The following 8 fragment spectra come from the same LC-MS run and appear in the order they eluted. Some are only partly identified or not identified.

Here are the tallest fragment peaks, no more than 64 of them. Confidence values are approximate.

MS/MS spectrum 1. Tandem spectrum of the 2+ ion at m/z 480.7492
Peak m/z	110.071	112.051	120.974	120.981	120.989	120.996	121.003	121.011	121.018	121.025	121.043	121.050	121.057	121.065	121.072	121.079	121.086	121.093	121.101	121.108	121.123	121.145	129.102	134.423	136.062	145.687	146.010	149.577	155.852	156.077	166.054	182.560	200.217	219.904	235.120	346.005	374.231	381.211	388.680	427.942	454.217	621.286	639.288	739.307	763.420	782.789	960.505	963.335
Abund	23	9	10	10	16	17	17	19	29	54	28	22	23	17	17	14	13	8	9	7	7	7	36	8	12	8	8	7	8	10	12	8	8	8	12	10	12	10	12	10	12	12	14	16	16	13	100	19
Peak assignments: no assignments
Interpretation: unidentified

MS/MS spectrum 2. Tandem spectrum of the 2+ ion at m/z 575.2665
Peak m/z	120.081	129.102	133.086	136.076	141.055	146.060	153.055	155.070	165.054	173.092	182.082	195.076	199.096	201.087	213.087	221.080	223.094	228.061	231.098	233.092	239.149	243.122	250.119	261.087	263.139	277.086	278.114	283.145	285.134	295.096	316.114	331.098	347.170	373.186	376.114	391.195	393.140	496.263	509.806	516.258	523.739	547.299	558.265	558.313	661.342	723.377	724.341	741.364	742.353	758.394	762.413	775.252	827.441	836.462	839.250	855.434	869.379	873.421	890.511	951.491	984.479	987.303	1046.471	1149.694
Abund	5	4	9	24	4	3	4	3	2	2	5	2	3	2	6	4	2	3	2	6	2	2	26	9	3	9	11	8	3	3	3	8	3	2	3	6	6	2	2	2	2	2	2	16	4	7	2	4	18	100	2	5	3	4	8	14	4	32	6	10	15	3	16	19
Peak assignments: 295.096 [y2 +EM[+15.9949]], 516.258 [b4], 742.353 [b6 +PE], 855.434 [b7 +I], 984.479 [b8 +E], 231.098 [y2-64], 277.086 [y2-18], 250.119 [b4-17^2], 724.341 [b6-18], 827.441 [a7], 120.081 [imm(F)]
Interpretation: FPRDPEIEM[+15.9949] (confidence 0.80)
Likely co-fragmented peptide: NYDPNQRPF, 2+, precursor 575.77. Ions: 263.139 [y2], 278.114 [b2], 393.140 [b3], 547.299 [y4], 661.342 [y5], 758.394 [y6], 873.421 [y7]

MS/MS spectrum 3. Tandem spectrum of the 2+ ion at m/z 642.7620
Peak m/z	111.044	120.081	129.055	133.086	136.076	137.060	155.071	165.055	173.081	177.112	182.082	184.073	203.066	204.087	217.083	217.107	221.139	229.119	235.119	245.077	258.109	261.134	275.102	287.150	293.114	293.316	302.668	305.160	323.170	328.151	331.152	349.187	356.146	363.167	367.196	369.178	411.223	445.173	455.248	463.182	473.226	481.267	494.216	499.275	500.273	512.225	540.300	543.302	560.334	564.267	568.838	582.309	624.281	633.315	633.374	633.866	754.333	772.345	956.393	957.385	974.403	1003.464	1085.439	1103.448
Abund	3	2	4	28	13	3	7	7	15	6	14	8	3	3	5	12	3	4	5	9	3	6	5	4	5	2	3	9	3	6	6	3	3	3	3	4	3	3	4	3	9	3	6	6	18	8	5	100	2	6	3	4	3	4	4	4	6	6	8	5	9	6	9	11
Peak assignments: 182.082 [y1 +Y], 235.119 [b2 +HP], 512.225 [b4 +NY], 772.345 [b6 +PY], 974.403 [b8 +SD], 1103.448 [b9 +E], 293.114 [y2-18], 217.107 [b2-18], 331.152 [b3-18], 494.216 [b4-18], 754.333 [b6-18], 956.393 [b8-18], 957.385 [b8-17], 1085.439 [b9-18], 463.182 [int PYSD], 136.076 [imm(Y)]
Interpretation: HPNYPYSDEY (confidence 0.95)
Formula: C59H73N13O20 | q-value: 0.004 | Protein: Aldo-keto reductase family 1 member C3 (AKR1C3, P42330) | Protein's organism: Homo sapiens

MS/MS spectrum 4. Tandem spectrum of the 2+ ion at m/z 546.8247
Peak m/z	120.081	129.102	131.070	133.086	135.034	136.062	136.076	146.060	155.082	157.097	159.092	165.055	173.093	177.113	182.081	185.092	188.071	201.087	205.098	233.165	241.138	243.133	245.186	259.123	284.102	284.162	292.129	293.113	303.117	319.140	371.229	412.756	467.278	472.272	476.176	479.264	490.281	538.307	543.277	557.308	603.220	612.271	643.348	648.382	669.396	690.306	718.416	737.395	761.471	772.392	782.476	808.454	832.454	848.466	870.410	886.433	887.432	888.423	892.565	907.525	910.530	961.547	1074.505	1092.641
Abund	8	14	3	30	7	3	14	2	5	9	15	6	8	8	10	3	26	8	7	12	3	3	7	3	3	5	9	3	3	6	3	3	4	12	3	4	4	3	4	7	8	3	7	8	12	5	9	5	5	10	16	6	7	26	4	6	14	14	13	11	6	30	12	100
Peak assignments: 245.186 [y2 +LL], 892.565 [y7], 201.087 [b2 +AE], 557.308 [b5 +SLR], 848.466 [b7 +YK], 961.547 [b8 +L], 472.272 [b8-18^2], 173.093 [a2], 538.307 [prec-17^2], 1092.641 [prec], 136.076 [imm(Y)]
Interpretation: AESLRYKLL (confidence 0.50)

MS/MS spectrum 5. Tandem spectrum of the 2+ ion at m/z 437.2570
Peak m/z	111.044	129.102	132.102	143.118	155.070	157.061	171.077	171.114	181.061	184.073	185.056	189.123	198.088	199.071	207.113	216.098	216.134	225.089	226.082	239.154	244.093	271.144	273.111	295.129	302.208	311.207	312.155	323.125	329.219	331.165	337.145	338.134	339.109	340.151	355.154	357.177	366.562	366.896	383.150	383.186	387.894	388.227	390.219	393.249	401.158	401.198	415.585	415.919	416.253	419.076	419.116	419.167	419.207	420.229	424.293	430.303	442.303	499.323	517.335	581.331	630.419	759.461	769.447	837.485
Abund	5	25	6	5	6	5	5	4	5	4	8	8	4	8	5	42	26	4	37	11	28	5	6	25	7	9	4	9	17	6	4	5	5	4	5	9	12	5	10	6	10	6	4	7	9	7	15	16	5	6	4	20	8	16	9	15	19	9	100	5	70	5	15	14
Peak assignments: 132.102 [y1 +I], 189.123 [y2 +G], 302.208 [y3 +L], 430.303 [y4 +K], 517.335 [y5 +S], 630.419 [y6 +I], 759.461 [y7 +E], 244.093 [b2 +NE], 357.177 [b3 +I], 171.114 [y2-18], 499.323 [y5-18], 226.082 [b2-18], 340.151 [b3-17], 216.098 [a2], 216.134 [int SK], 311.207 [int ISK-18], 329.219 [int ISK], 442.303 [int ISKL]
Interpretation: NEISKLGI (confidence 0.98)
Formula: C38H68N10O13 | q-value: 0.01 | Protein: Galectin-3 (LGALS3, P17931) | Protein's organism: Homo sapiens

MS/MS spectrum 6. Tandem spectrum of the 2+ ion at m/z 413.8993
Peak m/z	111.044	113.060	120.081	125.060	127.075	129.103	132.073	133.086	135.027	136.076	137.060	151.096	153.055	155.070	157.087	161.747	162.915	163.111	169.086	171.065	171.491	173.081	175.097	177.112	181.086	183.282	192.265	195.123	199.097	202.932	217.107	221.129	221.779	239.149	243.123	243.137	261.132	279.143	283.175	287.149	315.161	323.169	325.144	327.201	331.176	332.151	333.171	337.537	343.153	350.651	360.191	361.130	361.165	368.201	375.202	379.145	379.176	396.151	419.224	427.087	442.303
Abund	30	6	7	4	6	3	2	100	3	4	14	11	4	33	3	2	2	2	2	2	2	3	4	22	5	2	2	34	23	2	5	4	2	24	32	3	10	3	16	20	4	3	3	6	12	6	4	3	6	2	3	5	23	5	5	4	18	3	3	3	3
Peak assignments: no assignments
Interpretation: no confident match

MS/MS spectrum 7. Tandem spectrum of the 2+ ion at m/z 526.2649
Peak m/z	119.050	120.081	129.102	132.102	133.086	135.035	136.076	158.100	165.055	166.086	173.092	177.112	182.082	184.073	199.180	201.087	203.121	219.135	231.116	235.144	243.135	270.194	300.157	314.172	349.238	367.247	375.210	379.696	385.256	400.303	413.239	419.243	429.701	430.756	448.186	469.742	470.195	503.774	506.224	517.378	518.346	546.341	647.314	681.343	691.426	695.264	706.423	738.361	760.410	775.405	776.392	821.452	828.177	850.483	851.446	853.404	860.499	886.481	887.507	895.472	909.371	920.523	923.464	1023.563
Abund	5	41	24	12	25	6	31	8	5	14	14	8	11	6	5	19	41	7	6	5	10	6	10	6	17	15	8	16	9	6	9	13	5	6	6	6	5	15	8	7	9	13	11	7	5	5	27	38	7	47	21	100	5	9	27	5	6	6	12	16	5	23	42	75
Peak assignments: 132.102 [y1 +L], 419.243 [y3 +MR], 681.343 [y5 +FD], 738.361 [y6 +G], 851.446 [y7 +L], 201.087 [b2 +AE], 314.172 [b3 +L], 270.194 [y2-18], 173.092 [a2], 120.081 [imm(F)]
Interpretation: AELGFDMRL (confidence 0.90)
Formula: C46H74N12O14S | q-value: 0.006 | Protein: Coiled-coil domain-containing protein 170 (CCDC170, Q8IYT3) | Protein's organism: Homo sapiens

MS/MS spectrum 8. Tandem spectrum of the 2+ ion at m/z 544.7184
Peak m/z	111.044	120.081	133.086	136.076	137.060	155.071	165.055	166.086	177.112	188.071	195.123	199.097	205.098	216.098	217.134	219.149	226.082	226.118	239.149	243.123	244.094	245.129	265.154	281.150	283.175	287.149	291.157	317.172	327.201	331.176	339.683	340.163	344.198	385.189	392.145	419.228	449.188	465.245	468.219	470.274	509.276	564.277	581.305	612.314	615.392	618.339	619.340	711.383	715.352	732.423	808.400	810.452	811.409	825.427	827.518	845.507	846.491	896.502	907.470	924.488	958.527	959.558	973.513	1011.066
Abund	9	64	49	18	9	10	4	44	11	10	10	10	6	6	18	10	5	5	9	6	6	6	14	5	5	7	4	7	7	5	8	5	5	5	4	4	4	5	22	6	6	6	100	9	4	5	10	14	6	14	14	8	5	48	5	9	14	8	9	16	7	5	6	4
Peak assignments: no assignments
Interpretation: unknown

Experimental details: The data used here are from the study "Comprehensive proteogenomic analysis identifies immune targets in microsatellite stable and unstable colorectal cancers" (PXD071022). The sample is from Homo sapiens. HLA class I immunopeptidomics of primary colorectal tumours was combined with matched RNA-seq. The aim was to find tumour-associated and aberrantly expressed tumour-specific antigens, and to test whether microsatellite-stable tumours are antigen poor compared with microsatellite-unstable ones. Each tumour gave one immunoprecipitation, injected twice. Sample details: material: primary tumor tissue (sigmoid colon); clinical group: colon adenocarcinoma; extract: HLA class I peptides (W6/32 immunoprecipitation). No enzymatic digestion preceded the measurement of these peptides. The measurements were made on Orbitrap Ascend.